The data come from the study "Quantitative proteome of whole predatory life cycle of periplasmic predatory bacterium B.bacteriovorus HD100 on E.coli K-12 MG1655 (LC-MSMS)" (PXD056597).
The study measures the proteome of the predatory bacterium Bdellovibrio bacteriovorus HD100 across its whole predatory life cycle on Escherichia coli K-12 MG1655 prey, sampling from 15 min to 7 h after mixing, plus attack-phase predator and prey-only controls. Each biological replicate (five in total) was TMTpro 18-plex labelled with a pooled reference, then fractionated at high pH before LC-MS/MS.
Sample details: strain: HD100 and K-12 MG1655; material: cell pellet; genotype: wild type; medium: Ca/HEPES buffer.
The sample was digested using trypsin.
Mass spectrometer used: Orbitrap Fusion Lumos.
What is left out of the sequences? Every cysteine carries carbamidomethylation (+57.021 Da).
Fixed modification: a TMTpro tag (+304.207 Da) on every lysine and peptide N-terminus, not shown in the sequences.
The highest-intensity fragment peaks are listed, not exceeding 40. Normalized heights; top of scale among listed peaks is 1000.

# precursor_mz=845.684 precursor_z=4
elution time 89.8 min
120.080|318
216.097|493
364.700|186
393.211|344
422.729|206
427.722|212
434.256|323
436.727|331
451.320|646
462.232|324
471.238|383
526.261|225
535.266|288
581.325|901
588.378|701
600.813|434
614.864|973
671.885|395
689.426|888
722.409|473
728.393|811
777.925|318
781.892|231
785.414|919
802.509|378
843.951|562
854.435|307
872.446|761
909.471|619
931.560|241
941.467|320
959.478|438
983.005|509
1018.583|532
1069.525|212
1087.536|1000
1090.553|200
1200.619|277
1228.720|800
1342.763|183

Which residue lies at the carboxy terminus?
K (lysine).

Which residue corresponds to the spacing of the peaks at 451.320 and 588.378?
A residue mass of 137.059, that of histidine (H), matches the observed gap of 137.058.

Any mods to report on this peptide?
None to report.

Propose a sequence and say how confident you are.
EFFGSSQLSQFMDQTNPLSEITHK
Certainty: 99%

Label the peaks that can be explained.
{"120.080": "F immonium", "216.097": "internal SQ", "434.256": "b1", "451.320": "y1", "581.325": "b2", "588.378": "y2", "614.864": "y8^2+", "671.885": "y9^2+", "689.426": "y3", "722.409": "y10^2+", "728.393": "b3", "777.925": "y11-17^2+", "785.414": "b4", "802.509": "y4", "843.951": "y12^2+", "854.435": "b5-18", "872.446": "b5", "909.471": "y13^2+", "931.560": "y5", "941.467": "b6-18", "959.478": "b6", "983.005": "y14^2+", "1018.583": "y6", "1069.525": "b7-18", "1087.536": "b7", "1090.553": "y16^2+", "1200.619": "b8", "1228.720": "y8", "1342.763": "y9"}

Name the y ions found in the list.
y1, y2, y3, y4, y5, y6, y8, y9, y10, y12, y13, y14 and y16.